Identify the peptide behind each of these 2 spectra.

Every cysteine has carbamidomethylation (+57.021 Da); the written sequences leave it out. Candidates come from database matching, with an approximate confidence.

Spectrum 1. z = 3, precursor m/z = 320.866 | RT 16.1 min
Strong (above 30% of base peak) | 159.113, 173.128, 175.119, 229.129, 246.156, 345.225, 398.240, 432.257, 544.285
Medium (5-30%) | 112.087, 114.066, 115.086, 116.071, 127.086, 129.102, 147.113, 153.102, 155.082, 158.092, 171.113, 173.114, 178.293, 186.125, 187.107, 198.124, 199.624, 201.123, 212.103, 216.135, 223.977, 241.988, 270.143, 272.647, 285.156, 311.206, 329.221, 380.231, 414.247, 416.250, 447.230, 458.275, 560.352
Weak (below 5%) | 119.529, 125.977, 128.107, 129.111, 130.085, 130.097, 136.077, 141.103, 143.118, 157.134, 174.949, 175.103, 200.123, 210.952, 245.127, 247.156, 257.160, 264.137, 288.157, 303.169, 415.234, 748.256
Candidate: KSISISVAR (confident, 99%)
Intensity explained: 68%
From protein: Keratin, type II cytoskeletal 1 (KRT1, P04264)
Matched peaks: 175.119 = y1, 246.156 = y2, 345.225 = y3, 173.114 = y3^2+, 432.257 = y4, 216.135 = b2, 329.221 = b3, 416.250 = b4, 158.092 = y1-NH3, 229.129 = y2-NH3, 414.247 = y4-H2O, 415.234 = y4-NH3, 198.124 = b2-H2O, 311.206 = b3-H2O, 398.240 = b4-H2O, 199.624 = b4-H2O^2+, 143.118 = internal-VA-CO, 159.113 = internal-SV-CO, 171.113 = internal-VA, 173.128 = internal-SI-CO, 187.107 = internal-SV, 201.123 = internal-SI, 270.143 = internal-SIS-H2O, 288.157 = internal-SIS, 112.087 = imm R-NH3

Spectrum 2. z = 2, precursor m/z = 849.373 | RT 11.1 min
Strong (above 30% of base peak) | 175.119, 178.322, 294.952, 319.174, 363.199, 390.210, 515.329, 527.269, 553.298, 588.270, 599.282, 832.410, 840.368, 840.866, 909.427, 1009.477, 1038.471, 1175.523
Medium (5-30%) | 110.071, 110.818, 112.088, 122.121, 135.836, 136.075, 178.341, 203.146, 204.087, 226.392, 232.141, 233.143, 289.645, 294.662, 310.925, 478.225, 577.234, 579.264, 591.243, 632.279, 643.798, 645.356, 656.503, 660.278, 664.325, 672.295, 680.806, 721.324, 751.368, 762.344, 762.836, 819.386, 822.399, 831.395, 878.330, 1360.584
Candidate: SSYGQHESASHHASGR (confident, 99%)
Intensity explained: 55%
From protein: Hornerin (HRNR, Q86YZ3)
Matched peaks: 175.119 = y1, 232.141 = y2, 319.174 = y3, 390.210 = y4, 527.269 = y5, 664.325 = y6, 751.368 = y7, 822.399 = y8, 909.427 = y9, 1038.471 = y10, 1175.523 = y11, 588.270 = y11^2+, 680.806 = y13^2+, 762.344 = y14^2+, 660.278 = b6, 579.264 = y11-H2O^2+, 672.295 = y13-NH3^2+, 577.234 = b11-H2O^2+, 632.279 = a6, 840.368 = precursor-H2O^2+, 840.866 = precursor-NH3^2+, 110.071 = imm H, 112.088 = imm R-NH3, 136.075 = imm Y

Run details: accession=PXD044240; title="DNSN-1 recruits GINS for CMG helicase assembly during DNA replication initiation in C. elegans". Species sampled: Caenorhabditis elegans. Experimental condition: material: embryo extract; extract: immunoprecipitation of GFP- or TAP-tagged protein. For digestion, trypsin was used. Acquisition instrument: Q Exactive.